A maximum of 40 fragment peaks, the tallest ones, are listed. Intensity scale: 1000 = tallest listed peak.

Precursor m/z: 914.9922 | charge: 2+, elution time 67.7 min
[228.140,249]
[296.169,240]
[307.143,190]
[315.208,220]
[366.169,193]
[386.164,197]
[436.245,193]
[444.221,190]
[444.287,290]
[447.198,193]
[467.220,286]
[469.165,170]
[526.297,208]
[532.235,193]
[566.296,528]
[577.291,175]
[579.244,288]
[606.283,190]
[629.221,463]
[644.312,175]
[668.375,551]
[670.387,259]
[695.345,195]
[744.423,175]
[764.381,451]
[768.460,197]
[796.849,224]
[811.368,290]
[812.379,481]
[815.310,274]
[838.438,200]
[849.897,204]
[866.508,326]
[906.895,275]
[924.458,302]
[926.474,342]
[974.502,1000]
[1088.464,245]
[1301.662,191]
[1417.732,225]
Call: VQALNTDIPIILAC[+57.0215]C[+57.0215]K
Confidence in the match: 90%
PTMs: carbamidomethylation on C14 and carbamidomethylation on C15 | Elemental formula: C79H137N21O24S2 | Calculated mass: 1827.9587 Da | Error: +6.1 ppm | Bonds covered: 5 of 15 | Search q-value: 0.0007 | From protein: EF-hand domain-containing protein (CHLRE_08g375200v5, A0A2K3DHN4) | Residues: 103-118 | Taxon: Chlamydomonas reinhardtii | Observed mass: 1827.970 Da | Residues whose order the peaks leave open: V1-L4, T6-I8, P9-I10, I11-C14, C15-K16
What each peak is:
- y2, 307.143
- b5, 526.297
- internal-PIILAC[+57.0215], 668.375
- y6, 764.381
- b8-NH3, 838.438
- y8, 974.502
- y12, 1417.732

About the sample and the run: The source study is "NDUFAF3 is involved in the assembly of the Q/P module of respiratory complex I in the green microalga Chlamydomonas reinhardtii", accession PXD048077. Species sampled: Chlamydomonas reinhardtii. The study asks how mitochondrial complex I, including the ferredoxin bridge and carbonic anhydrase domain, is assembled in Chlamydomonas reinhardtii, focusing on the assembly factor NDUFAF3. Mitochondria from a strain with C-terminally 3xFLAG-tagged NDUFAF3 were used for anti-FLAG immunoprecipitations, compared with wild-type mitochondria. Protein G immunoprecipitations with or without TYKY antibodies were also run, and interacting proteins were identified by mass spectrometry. Sample conditions: material: purified mitochondria; extract: immunoprecipitation eluate. Enzyme: trypsin. Instrument for these spectra: Q Exactive.